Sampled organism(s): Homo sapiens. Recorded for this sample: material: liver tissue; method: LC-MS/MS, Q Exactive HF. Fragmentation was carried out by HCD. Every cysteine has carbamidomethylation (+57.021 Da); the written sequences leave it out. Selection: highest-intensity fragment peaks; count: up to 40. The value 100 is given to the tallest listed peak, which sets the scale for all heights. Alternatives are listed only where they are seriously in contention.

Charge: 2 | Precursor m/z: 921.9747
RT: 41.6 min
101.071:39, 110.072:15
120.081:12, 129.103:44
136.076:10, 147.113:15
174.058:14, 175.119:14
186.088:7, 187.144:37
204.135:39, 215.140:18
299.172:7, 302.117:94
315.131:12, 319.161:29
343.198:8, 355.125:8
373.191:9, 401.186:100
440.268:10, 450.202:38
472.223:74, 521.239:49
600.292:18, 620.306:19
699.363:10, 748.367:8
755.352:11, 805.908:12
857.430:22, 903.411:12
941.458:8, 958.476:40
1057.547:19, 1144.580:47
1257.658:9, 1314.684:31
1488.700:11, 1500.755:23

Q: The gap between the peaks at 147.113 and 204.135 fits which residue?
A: The match is glycine (G): gap 57.022, residue mass 57.021.

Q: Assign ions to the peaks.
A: y1 at 147.113 | y2 at 204.135 | y5 at 600.292 | y8 at 857.430 | y9 at 958.476 | y10 at 1057.547 | y12 at 1257.658 | y13 at 1314.684 | y15 at 1500.755 | b2 at 215.140 | b3 at 343.198 | b7 at 699.363 | b12 at 1144.580 | y1-H2O at 129.103 | y9-NH3 at 941.458 | y16-H2O^2 at 805.908 | a2 at 187.144 | int. LQG at 299.172 | int. QGE at 315.131 | Q immonium at 101.071 | H immonium at 110.072

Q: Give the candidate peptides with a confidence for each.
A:
1. TLQGEGLSVTGTVCHVGK - 0.99

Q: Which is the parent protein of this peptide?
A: Dehydrogenase/reductase SDR family member 4-like 2 (DHRS4L2, Q6PKH6), residues 75 to 92 (other genes whose proteins hold it: 1).

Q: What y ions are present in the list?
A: y1, y2, y5, y8, y9, y10, y12, y13 and y15.